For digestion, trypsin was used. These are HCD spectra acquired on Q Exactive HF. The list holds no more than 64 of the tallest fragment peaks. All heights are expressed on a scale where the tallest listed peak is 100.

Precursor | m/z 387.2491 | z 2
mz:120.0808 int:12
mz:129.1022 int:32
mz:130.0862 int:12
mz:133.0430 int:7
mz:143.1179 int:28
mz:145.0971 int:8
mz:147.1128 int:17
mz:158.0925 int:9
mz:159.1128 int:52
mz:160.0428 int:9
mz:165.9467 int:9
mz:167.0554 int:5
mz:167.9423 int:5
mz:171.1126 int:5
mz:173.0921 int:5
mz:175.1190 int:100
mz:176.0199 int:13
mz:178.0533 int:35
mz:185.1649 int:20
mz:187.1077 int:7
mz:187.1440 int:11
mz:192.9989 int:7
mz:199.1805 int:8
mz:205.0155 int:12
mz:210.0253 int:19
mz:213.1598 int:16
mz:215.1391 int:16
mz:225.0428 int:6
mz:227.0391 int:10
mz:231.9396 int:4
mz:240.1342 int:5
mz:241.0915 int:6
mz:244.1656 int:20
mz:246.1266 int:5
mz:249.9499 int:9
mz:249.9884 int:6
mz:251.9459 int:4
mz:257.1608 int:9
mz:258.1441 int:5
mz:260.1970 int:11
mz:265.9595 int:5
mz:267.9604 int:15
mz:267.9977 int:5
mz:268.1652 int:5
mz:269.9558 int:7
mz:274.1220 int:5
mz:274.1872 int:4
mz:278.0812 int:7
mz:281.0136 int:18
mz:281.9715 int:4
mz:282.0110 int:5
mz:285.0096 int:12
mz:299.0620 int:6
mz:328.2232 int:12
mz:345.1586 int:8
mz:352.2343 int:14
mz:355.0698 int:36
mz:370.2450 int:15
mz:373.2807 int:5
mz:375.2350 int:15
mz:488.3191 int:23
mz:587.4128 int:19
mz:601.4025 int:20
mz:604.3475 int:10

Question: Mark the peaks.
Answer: 175.12 y1 +R; 375.24 y3 +SL; 488.32 y4 +L; 601.40 y5 +L; 173.09 b2 +AT; 158.09 y1-NH3; 268.17 b3-H2O; 145.10 a2; 328.22 TLL internal

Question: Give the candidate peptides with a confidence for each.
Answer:
1. ATLLSLR 98%

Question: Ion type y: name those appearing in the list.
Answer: y1, y3, y4 and y5.

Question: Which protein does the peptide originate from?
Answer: Focadhesin (FOCAD, Q5VW36), residues 1778 to 1784.

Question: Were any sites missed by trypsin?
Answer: Zero.

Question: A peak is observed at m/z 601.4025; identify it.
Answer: The peak at m/z 601.4025 belongs to y5, i.e. the last 5 residues (LLSLR), charge 1+.